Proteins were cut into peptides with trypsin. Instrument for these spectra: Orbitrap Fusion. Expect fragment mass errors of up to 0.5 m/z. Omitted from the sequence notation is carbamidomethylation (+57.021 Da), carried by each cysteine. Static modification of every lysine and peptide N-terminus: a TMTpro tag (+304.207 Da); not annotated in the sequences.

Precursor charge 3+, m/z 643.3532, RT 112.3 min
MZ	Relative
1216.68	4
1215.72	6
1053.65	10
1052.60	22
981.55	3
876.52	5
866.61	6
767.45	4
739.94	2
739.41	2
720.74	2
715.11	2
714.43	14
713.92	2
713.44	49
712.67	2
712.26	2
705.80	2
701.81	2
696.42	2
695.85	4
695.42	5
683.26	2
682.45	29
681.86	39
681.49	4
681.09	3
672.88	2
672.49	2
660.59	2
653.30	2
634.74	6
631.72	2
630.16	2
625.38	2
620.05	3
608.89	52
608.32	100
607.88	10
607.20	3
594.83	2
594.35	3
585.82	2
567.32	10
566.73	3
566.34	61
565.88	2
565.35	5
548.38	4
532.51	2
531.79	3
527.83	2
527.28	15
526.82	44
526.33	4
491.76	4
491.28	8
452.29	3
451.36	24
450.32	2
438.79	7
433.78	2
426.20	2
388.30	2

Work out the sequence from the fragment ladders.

In neutral form, the 3+ precursor at m/z 643.3532 has a mass of 1927.038 Da.

The y series is read from the C-terminus and starts from water plus a proton (19.018):
y1 451.36: +432.34 = K(+304.21)
y2 566.34: +114.98 = D
y3 713.44: +147.10 = F
y4 876.52: +163.08 = Y
Last y ion to MH+: 1051.53 = an unresolved gap

b series from the N-terminal end, starting value H+ (1.007):
b? 767.45: +766.44 = an unresolved gap
b? 866.61: +99.16 = V
b? 981.55: +114.94 = D
b? 1052.60: +71.05 = A
b? 1215.72: +163.12 = Y
The last b ion falls 694.31 short of MH+ minus water, which corresponds to an unresolved gap

Partial sequence: [766.44]VDAYFDK.

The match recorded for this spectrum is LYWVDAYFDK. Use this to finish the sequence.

(+304.21)-LYW weighs 766.434, for the gap of 766.44.
The peptide's calculated mass is 1927.038 Da.

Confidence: high
Explained peaks: 438.79 y4(2+); 451.36 y1; 452.29 y1 iso1; 491.28 b5(2+); 526.82 b6(2+); 531.79 y6(2+); 548.38 y2-H2O; 566.34 y2; 608.32 b7(2+); 681.86 b8(2+); 695.42 y3-H2O; 713.44 y3; 767.45 b3; 866.61 b4; 876.52 y4; 981.55 b5; 1052.60 b6; 1053.65 b6 iso1; 1215.72 b7; 1216.68 b7 iso1